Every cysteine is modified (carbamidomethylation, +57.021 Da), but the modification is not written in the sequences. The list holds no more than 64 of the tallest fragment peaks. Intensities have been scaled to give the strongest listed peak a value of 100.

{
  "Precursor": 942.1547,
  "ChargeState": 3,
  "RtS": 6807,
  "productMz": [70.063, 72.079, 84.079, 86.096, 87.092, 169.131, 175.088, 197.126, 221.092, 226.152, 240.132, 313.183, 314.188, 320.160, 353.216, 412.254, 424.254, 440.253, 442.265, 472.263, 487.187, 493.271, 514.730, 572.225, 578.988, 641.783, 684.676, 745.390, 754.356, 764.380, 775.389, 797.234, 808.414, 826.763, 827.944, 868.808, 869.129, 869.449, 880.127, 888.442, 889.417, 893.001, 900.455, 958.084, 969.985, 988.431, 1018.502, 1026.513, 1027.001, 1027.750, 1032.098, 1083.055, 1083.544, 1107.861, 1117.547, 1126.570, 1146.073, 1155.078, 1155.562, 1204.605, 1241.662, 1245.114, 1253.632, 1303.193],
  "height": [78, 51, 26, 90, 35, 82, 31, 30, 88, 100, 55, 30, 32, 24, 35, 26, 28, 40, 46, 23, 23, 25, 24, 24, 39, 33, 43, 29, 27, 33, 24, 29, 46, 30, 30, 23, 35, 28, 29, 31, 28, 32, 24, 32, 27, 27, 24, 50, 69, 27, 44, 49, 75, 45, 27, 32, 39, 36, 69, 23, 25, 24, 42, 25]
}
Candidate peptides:
1) HYADLSAKPFFNGLVDYIISGPVVAM 90%
Modified residues: none | Elemental formula: C133H198N30O36S | Error: +4.1 ppm | Explained intensity: 29% | Bond coverage: 9 of 25 | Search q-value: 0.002 | Neutral mass: 2823.442 Da | Specificity: one end was not made by the enzyme | Order taken from the database: H1-D4, L5-D16, P22-V23, A25-M26
Ion assignments:
70.063	imm. P
72.079	imm. V
86.096	imm. L/I
221.092	y2
320.160	y3
353.216	int(GPVV)
487.187	b4
888.442	b16++
969.985	b17++
1026.513	b18++
1083.055	b19++
1117.547	b20-H2O++
1126.570	b20++
1146.073	b21-H2O++
1155.078	b21++
1253.632	y24-H2O++

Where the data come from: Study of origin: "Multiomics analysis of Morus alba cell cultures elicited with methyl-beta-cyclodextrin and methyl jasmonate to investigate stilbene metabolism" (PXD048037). Sample origin: Morus alba. Sample details: material: suspension culture cells; extract: total protein, phenol extraction, tryptic digest. Cleavage enzyme: trypsin. Fragmentation was carried out by CID, with 6550 iFunnel Q-TOF LC/MS as the instrument.